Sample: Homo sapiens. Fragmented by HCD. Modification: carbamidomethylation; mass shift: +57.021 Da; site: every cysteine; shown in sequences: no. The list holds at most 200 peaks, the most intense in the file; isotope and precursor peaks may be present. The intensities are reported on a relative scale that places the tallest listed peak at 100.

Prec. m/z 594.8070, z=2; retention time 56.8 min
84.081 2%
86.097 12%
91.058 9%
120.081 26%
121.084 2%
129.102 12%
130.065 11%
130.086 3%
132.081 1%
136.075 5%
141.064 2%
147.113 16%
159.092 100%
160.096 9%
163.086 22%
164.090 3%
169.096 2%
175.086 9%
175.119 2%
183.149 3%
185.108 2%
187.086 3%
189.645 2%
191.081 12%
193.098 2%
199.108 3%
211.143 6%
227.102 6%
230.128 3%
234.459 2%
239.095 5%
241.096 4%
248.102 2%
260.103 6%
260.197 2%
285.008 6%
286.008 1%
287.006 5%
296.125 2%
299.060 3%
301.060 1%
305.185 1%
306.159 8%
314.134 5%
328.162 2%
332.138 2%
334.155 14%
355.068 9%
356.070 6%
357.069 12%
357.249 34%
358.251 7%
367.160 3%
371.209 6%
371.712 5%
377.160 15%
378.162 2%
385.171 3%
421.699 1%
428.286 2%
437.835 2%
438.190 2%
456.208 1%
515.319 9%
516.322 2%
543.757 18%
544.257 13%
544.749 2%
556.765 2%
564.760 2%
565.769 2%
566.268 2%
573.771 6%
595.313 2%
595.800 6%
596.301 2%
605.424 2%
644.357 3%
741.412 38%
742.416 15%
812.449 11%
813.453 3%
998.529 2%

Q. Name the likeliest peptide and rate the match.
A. [Carbamyl]-FWAPESAPLK (confidence 99%)

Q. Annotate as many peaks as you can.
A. 84.08 = immonium K-NH3 | 86.10 = immonium L/I | 120.08 = immonium F | 121.08 = immonium F+i | 129.10 = y1-H2O | 130.09 = y1-NH3 | 147.11 = y1 | 159.09 = immonium W | 160.10 = immonium W+i | 163.09 = a1 | 164.09 = a1+i | 169.10 = internal AP | 183.15 = internal PL-CO | 191.08 = b1 | 199.11 = internal PE-CO | 211.14 = internal PL | 227.10 = internal PE | 260.20 = y2 | 296.13 = internal PES-H2O | 314.13 = internal PES | 357.25 = y3 | 358.25 = y3+i | 371.21 = y7^2 | 371.71 = y7^2+i | 377.16 = b2 | 378.16 = b2+i | 385.17 = internal APES | 428.29 = y4 | 515.32 = y5 | 516.32 = y5+i | 644.36 = y6 | 741.41 = y7 | 742.42 = y7+i | 812.45 = y8 | 813.45 = y8+i | 998.53 = y9

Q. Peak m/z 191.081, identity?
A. m/z 191.081 represents b1, namely the first residue (F), charge 1+.

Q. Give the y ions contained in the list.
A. y1, y2, y3, y4, y5, y6, y7, y8 and y9.

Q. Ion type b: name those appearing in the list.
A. b1 and b2.